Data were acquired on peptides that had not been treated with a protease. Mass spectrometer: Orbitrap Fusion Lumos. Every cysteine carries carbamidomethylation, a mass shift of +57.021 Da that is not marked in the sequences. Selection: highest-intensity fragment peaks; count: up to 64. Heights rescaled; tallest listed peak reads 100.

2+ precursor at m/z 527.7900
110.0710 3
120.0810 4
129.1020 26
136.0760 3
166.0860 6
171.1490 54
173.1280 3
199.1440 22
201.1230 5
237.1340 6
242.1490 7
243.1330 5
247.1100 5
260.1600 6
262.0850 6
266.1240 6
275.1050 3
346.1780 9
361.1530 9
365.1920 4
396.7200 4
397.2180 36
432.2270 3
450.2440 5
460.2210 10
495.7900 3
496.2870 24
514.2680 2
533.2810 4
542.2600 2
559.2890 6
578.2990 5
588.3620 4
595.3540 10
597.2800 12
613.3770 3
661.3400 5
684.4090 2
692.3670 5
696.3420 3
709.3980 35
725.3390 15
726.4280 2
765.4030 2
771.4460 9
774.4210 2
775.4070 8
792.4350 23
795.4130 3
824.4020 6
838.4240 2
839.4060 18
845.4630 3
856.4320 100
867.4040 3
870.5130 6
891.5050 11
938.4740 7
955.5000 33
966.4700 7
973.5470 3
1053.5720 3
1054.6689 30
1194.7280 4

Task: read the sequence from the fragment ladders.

The precursor m/z of 527.7900 at charge 2+ translates to a neutral mass of 1053.565 Da.

Here is the y series, read from the C-terminus and starting from water plus a proton (19.018):
y2 260.1600: +241.1422 = a mass that would fit L/I + Q
y3 397.2180: +137.0580 = H
y4 496.2870: +99.0690 = V
y5 595.3540: +99.0670 = V
y6 709.3980: +114.0440 = N
y7 856.4320: +147.0340 = M(+15.99)
y8 955.5000: +99.0680 = V
Final y -> MH+: 99.07 = V

b series, read from the N-terminus, beginning at a proton (1.007):
b2 199.1440: +198.1367 = a gap consistent with V + V
b3 346.1780: +147.0340 = M(+15.99)
b4 460.2210: +114.0430 = N
b5 559.2890: +99.0680 = V
b7 795.4130: +236.1240 = a mass that would fit H + V
What remains between the final b ion and the whole peptide (MH+, less water)? 241.15 = a mass that would fit L/I + Q

These singly charged ions give only part of the sequence: VVM(ox)NVVH[241.1422 Da].

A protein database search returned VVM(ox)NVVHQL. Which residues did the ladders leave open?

Gap 241.1422 -> QL (241.143)
Calculated mass 1053.564 Da; observed 1053.565 Da.

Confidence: 99%
Peak identities: y2 260.1600, y3 397.2180, y4 496.2870, y5 595.3540, y6 709.3980, y7 856.4320, y8 955.5000, b2 199.1440, b3 346.1780, b4 460.2210, b5 559.2890, b7 795.4130, y2-H2O 242.1490, y2-NH3 243.1330, y6-NH3 692.3670, y7-CH4SO 792.4350, y7-NH3 839.4060, y8-CH4SO 891.5050, y8-NH3 938.4740, b5-NH3 542.2600, a2 171.1490, a4 432.2270, p-CH4SO^2 495.7900, internal-VH 237.1340, internal-VM(ox) 247.1100, internal-M(ox)N 262.0850, internal-HQ 266.1240, internal-VM(ox)N 361.1530, internal-VHQ 365.1920, internal-NVVH 450.2440, Imm-H 110.0710